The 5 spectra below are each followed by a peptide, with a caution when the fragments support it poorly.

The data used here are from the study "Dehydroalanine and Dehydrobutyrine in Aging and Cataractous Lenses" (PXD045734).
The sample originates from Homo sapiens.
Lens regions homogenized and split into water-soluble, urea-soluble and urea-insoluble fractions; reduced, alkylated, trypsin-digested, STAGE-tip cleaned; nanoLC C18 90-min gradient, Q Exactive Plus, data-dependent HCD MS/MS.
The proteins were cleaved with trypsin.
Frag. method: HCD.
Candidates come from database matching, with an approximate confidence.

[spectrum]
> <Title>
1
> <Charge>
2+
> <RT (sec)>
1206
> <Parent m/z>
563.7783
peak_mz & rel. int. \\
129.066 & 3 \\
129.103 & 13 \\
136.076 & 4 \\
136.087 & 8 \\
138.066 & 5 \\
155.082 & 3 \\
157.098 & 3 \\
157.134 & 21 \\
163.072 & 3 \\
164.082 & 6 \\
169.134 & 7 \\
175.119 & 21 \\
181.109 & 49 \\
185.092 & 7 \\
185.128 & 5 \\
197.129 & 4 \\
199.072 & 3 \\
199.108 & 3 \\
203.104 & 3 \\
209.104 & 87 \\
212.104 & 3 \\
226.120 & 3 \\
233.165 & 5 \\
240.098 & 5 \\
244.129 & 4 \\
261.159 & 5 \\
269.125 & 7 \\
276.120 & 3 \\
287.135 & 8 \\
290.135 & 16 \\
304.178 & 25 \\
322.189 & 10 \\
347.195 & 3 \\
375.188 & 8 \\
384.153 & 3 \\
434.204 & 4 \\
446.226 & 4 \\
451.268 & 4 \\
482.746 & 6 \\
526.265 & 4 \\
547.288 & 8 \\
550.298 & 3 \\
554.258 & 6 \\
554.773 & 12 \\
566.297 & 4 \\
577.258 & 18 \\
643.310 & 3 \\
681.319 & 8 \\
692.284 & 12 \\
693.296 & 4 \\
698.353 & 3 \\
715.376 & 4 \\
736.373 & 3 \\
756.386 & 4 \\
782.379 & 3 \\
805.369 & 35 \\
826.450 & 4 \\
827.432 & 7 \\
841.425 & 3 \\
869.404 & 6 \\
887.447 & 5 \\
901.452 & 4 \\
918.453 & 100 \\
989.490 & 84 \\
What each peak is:
157.134: AL-CO internal
163.072: y2
181.109: a2
185.128: AL internal
209.104: b2
304.178: b3-H2O
322.189: b3
482.746: b8++
526.265: b9++
550.298: b5
554.773: prec-H2O++
577.258: y5
692.284: y6
805.369: y7
918.453: y8
989.490: y9
Candidates, best first:
#1 HALLDREESG, 0.99
Mods: none; Calculated monoisotopic mass: 1125.5415 Da; Matched intensity: 65%; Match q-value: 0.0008

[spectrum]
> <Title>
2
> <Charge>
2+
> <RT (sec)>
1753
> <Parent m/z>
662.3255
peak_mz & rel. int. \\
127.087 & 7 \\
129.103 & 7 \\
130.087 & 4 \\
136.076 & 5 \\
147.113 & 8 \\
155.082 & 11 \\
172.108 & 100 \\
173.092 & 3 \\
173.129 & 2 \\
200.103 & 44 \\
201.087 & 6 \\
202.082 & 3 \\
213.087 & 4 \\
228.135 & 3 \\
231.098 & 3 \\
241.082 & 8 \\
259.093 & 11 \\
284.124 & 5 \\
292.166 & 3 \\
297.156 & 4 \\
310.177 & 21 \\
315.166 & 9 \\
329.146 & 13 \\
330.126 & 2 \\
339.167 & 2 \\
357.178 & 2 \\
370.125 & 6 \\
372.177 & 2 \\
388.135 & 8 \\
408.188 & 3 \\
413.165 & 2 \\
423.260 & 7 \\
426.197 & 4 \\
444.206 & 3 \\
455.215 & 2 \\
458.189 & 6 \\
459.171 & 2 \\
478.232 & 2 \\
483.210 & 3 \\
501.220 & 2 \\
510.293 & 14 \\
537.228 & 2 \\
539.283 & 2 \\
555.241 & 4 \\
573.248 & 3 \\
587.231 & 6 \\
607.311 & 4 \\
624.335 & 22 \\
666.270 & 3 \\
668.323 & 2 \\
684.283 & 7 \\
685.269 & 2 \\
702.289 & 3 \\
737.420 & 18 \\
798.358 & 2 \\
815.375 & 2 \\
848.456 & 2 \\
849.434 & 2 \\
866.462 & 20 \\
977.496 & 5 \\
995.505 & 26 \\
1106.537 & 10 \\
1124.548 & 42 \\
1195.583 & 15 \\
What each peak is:
129.103: y1-H2O
130.087: y1-NH3
136.076: immonium Y
147.113: y1
172.108: a2
173.092: AE-CO internal
200.103: b2
201.087: AE internal
202.082: NS internal
228.135: IN internal
231.098: EE-CO internal
241.082: EE-H2O internal
259.093: EE internal
292.166: y2-H2O
297.156: INS-H2O internal
310.177: y2
315.166: INS internal
329.146: b3
339.167: EIN-H2O internal
357.178: EIN internal
370.125: EEE-H2O internal
372.177: EEI internal
388.135: EEE internal
423.260: y3
444.206: EINS internal
458.189: b4
459.171: AEEE internal
478.232: NSLY internal
501.220: EEEI internal
510.293: y4
587.231: b5
607.311: y5-NH3
624.335: y5
737.420: y6
848.456: y7-H2O
849.434: y7-NH3
866.462: y7
977.496: y8-H2O
995.505: y8
1106.537: y9-H2O
1124.548: y9
1195.583: y10
Candidates, best first:
#1 [+57.0215]-AAEEEINSLYK, 0.85
#2 none of these, 0.15
Mods: carbamidomethylation on the N-terminus; Calculated monoisotopic mass: 1322.6354 Da; Matched intensity: 86%; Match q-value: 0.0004

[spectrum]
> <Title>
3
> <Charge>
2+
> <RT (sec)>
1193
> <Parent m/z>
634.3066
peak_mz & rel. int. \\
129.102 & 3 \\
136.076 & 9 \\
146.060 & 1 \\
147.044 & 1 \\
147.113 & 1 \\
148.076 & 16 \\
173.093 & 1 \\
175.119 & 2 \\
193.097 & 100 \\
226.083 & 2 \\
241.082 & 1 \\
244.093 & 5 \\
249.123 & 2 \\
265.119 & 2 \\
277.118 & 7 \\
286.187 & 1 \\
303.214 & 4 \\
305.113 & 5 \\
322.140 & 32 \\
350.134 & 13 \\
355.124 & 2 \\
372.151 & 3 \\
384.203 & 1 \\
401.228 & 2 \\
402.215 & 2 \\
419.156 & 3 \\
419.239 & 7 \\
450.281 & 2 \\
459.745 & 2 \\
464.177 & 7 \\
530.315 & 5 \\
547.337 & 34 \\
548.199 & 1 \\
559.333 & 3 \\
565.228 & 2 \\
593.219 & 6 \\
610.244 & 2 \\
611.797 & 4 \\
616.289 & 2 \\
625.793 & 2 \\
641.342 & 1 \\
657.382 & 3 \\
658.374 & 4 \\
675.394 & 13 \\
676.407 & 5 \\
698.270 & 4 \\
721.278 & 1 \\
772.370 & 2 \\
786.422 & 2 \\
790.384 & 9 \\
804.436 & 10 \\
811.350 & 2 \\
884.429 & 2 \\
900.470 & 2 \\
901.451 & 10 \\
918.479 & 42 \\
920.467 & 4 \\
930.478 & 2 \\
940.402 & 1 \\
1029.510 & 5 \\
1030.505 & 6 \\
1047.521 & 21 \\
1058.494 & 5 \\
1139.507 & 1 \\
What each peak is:
129.102: y1-H2O
136.076: immonium Y
147.113: y1
193.097: a1
226.083: EN-H2O internal
244.093: EN internal
286.187: y2-NH3
303.214: y2
322.140: a2
350.134: b2
372.151: NEQ internal
401.228: PFR internal
450.281: y3
459.745: y7++
464.177: b3
547.337: y4
565.228: a4
593.219: b4
625.793: prec-NH3++
675.394: y5
721.278: b5
786.422: y6-H2O
804.436: y6
900.470: y7-H2O
901.451: y7-NH3
918.479: y7
1029.510: y8-H2O
1030.505: y8-NH3
1047.521: y8
Candidates, best first:
#1 [+57.0215]-YENEQPFRK, 0.80
#2 none of these, 0.20

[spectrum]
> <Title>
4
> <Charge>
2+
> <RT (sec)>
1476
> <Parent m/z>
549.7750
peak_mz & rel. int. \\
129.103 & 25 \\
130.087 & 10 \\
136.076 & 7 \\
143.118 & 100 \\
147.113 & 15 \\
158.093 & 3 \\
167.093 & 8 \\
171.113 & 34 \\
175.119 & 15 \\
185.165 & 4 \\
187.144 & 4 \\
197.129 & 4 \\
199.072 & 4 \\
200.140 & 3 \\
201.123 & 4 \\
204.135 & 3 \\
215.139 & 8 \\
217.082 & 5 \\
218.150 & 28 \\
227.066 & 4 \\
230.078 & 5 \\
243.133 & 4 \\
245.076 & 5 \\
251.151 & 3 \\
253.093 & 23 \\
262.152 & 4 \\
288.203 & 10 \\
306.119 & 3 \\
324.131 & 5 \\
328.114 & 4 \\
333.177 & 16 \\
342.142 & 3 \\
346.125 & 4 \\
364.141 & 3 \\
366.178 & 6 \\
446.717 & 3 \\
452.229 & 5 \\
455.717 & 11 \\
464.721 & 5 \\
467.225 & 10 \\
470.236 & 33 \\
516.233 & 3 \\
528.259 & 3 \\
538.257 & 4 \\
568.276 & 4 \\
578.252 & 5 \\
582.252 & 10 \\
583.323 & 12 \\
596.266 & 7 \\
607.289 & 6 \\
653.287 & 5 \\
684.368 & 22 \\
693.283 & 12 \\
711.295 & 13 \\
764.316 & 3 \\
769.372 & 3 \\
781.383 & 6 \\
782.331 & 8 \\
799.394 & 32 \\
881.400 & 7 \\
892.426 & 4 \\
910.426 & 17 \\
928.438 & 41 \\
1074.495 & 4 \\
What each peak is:
129.103: y1-H2O
130.087: y1-NH3
143.118: a2
147.113: y1
171.113: b2
187.144: TL-CO internal
197.129: TL-H2O internal
199.072: N[+0.9840]T-H2O internal
200.140: y2-H2O
201.123: y2-NH3
215.139: TL internal
217.082: N[+0.9840]T internal
218.150: y2
227.066: EN[+0.9840]-H2O internal
243.133: LE internal
245.076: EN[+0.9840] internal
251.151: LH internal
253.093: HD internal
324.131: HDA internal
328.114: EN[+0.9840]T-H2O internal
333.177: y3
346.125: EN[+0.9840]T internal
366.178: LHD internal
452.229: y4-H2O
455.717: y8-H2O++
464.721: y8++
467.225: N[+0.9840]TLH internal
470.236: y4
516.233: b5
583.323: y5
684.368: y6
781.383: y7-H2O
799.394: y7
881.400: b8
910.426: y8-H2O
928.438: y8
Candidates, best first:
#1 GLEN[+0.9840]TLHDAK, 0.99
Mods: deamidation on N4; Calculated monoisotopic mass: 1097.5353 Da; Matched intensity: 76%; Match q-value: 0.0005

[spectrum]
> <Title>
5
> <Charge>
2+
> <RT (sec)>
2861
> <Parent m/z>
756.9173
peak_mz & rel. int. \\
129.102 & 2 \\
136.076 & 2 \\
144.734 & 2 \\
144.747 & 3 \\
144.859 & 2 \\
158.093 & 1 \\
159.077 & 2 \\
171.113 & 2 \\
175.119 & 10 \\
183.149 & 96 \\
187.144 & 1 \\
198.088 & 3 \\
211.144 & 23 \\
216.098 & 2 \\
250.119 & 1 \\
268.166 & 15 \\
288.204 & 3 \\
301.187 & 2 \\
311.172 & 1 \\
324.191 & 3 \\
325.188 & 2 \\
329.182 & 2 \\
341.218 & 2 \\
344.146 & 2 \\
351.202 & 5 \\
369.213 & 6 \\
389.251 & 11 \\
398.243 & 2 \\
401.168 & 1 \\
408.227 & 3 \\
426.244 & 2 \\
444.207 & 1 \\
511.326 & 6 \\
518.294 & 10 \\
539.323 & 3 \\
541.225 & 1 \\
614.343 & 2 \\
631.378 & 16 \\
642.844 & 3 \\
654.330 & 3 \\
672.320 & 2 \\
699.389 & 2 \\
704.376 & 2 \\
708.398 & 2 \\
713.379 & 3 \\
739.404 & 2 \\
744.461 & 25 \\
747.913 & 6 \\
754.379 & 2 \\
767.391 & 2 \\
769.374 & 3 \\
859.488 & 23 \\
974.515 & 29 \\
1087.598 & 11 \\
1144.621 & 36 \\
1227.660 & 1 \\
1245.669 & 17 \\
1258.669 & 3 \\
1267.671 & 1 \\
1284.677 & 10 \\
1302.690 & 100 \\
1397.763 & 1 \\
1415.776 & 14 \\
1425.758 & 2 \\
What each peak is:
158.093: y1-NH3
159.077: GT internal
171.113: IG internal
175.119: y1
183.149: a2
198.088: GTG-H2O internal
211.144: b2
216.098: GTG internal
268.166: b3
288.204: y2
329.182: IGTG internal
341.218: a4
344.146: LDD internal
351.202: b4-H2O
369.213: b4
389.251: y3
401.168: GLDD internal
408.227: b5-H2O
511.326: a6
518.294: y4
539.323: b6
631.378: y5
642.844: y12-H2O++
699.389: y13-H2O++
708.398: y13++
744.461: y6
747.913: prec-H2O++
769.374: b8
859.488: y7
974.515: y8
1087.598: y9
1144.621: y10
1227.660: y11-H2O
1245.669: y11
1284.677: y12-H2O
1302.690: y12
1397.763: y13-H2O
1415.776: y13
Candidates, best first:
#1 PIGTGLDDILETIR, 0.99
Mods: none; Calculated monoisotopic mass: 1511.8195 Da; Matched intensity: 91%; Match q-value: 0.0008